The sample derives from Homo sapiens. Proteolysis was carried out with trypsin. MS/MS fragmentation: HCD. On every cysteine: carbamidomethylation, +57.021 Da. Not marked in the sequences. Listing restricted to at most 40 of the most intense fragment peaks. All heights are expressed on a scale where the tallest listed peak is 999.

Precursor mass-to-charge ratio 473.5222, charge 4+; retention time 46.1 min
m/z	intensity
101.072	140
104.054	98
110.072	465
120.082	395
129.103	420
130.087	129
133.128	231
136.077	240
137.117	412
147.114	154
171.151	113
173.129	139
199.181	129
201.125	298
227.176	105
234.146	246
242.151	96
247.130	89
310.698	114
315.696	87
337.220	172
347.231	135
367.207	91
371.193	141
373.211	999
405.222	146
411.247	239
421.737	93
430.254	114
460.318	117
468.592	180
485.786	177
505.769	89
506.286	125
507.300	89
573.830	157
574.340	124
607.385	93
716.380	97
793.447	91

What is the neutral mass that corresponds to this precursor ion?
1890.060 Da, where the mass equals 4 times (m/z − 1.00728).

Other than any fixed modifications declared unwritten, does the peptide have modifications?
No, there is none to report.

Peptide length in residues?
The peptide has 16 residues.

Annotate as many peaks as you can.
101.072 [immonium Q] | 120.082 [immonium F] | 129.103 [y1-H2O] | 130.087 [y1-NH3] | 147.114 [y1] | 173.129 [LS-CO internal] | 199.181 [LL-CO internal] | 201.125 [LS internal] | 227.176 [LL internal] | 234.146 [y2] | 315.696 [b5²⁺] | 347.231 [y3] | 373.211 [b6²⁺] | 405.222 [b10³⁺] | 421.737 [b7²⁺] | 460.318 [y4] | 485.786 [b8²⁺] | 573.830 [y10²⁺] | 607.385 [y5] | 716.380 [b12²⁺] | 793.447 [y7]

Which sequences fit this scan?
RFLGRDPKQDAFLLSK
Estimated confidence: confident, 99%
Also possible: none close

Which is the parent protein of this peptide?
Thimet oligopeptidase (THOP1, P52888), residues 660 to 675.